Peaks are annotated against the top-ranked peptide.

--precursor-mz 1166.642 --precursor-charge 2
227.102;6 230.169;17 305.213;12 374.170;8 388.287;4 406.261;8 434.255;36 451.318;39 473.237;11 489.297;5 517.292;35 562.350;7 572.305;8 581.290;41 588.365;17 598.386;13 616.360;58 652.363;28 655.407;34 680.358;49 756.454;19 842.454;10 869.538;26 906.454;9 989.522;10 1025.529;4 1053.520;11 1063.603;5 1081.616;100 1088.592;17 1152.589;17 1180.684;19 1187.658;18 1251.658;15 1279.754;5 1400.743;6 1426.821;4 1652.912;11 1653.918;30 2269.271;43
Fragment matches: 227.102 -> int. PE; 305.213 -> tag ion; 374.170 -> int. PEF; 406.261 -> a(1); 434.255 -> b(1); 451.318 -> y(1); 473.237 -> int. VPEF; 517.292 -> b(2)-CH4SO; 572.305 -> int. PEFVV; 581.290 -> b(2); 598.386 -> y(2); 616.360 -> b(3)-CH4SO; 652.363 -> a(3); 655.407 -> y(3); 680.358 -> b(3); 756.454 -> y(4); 842.454 -> b(5)-CH4SO; 869.538 -> y(5); 906.454 -> b(5); 989.522 -> b(6)-CH4SO; 1025.529 -> a(6); 1053.520 -> b(6); 1063.603 -> y(7)-H2O; 1081.616 -> y(7); 1088.592 -> b(7)-CH4SO; 1152.589 -> b(7); 1180.684 -> y(8); 1187.658 -> b(8)-CH4SO; 1251.658 -> b(8); 1279.754 -> y(9); 1426.821 -> y(10); 1652.912 -> y(12)
Top candidate: [TMTpro]-EM[Oxidation]VPEFVVPDLTGFK[TMTpro]
Confidence: 0.99
Theoretical neutral mass: 2331.2682 Da
From protein: Large ribosomal subunit protein mL41 (Mrpl41, Q9CQN7)
Species: Mus musculus
Neutral mass: 2331.269 Da
Order taken from the database: P4-E5, P9-D10

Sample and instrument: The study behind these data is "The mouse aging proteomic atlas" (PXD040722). Species: Mus musculus. Conditions of this sample: strain: C57BL/6J; genotype: wild type; mixed in run: ages 6, 15, 24 and 30 months. Digestion was done with trypsin. The mass spectrometer used for acquisition was Orbitrap Fusion Lumos.